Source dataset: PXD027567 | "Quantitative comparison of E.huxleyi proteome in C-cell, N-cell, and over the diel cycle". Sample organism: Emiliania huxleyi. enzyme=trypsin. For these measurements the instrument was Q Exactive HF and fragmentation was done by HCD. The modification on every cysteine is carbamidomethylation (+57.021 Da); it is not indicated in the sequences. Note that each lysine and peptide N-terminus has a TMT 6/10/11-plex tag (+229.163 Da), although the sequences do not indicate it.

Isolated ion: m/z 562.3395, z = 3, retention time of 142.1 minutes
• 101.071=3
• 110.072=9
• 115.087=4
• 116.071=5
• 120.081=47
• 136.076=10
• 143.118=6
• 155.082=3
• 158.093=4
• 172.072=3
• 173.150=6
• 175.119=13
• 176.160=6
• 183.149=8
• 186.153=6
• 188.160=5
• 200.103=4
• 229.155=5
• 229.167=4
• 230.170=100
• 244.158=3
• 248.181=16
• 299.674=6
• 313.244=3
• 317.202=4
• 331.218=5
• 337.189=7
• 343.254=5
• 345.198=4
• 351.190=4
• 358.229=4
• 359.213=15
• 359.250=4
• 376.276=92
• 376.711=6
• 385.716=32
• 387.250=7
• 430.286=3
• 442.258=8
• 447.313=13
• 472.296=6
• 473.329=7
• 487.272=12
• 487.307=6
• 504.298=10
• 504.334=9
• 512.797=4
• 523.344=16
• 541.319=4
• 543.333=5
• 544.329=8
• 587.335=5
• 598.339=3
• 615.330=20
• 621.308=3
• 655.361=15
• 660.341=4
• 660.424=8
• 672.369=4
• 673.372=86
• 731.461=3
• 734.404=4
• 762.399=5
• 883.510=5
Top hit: ELSGGPLAAVGQK
Reliability: near certain
Modifications: only the fixed ones
Molecular formula: C69[13C]8H131N17[15N]2O22
Error: +2.5 ppm
Backbone bonds with an ion: 8 of 12
Protein match: Tryptophan synthase (EMIHUDRAFT_427526, R1C2B5)
Position in protein: 276-288
Measured neutral mass: 1683.997 Da
Peaks accounted for:
• 101.071=3 <imm Q>
• 110.072=9 <?>
• 115.087=4 <?>
• 116.071=5 <?>
• 120.081=47 <?>
• 136.076=10 <?>
• 143.118=6 <?>
• 155.082=3 <?>
• 158.093=4 <?>
• 172.072=3 <?>
• 173.150=6 <?>
• 175.119=13 <?>
• 176.160=6 <?>
• 183.149=8 <?>
• 186.153=6 <?>
• 188.160=5 <?>
• 200.103=4 <?>
• 229.155=5 <?>
• 229.167=4 <?>
• 230.170=100 <cleaved tag>
• 244.158=3 <y2-NH3^2>
• 248.181=16 <?>
• 299.674=6 <?>
• 313.244=3 <?>
• 317.202=4 <?>
• 331.218=5 <a1>
• 337.189=7 <?>
• 343.254=5 <?>
• 345.198=4 <?>
• 351.190=4 <?>
• 358.229=4 <?>
• 359.213=15 <b1>
• 359.250=4 <y1-NH3>
• 376.276=92 <y1>
• 376.711=6 <?>
• 385.716=32 <?>
• 387.250=7 <?>
• 430.286=3 <?>
• 442.258=8 <?>
• 447.313=13 <?>
• 472.296=6 <b2>
• 473.329=7 <?>
• 487.272=12 <?>
• 487.307=6 <y2-NH3>
• 504.298=10 <?>
• 504.334=9 <y2>
• 512.797=4 <?>
• 523.344=16 <?>
• 541.319=4 <b3-H2O>
• 543.333=5 <?>
• 544.329=8 <y3-NH3>
• 587.335=5 <?>
• 598.339=3 <b4-H2O>
• 615.330=20 <?>
• 621.308=3 <?>
• 655.361=15 <b5-H2O>
• 660.341=4 <?>
• 660.424=8 <y4>
• 672.369=4 <?>
• 673.372=86 <b5>
• 731.461=3 <y5>
• 734.404=4 <?>
• 762.399=5 <?>
• 883.510=5 <b7>